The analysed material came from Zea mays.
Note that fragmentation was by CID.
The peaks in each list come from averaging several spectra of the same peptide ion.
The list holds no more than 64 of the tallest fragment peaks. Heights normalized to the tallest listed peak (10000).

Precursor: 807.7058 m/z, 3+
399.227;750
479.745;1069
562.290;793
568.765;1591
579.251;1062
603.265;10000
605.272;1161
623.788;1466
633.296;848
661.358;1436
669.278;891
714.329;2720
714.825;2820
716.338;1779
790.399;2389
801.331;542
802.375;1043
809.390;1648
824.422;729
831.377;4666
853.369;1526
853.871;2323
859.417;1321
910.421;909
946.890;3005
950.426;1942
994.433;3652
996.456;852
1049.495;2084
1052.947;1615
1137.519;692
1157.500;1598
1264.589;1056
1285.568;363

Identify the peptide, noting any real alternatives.
1. RLEYVEC(cam)VSQYYDIPDSER, probability 0.99

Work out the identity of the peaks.
y5 (603.265); y7 (831.377); y8 (994.433); y9 (1157.500); y9^2 (579.251); b3 (399.227); b4 (562.290); b5 (661.358); b6 (790.399); b7 (950.426); b8 (1049.495); b9^2 (568.765); b10 (1264.589); b11^2 (714.329); b13^2 (853.369); b10-H2O^2 (623.788); b11^2 isotope (714.825); b13^2 isotope (853.871)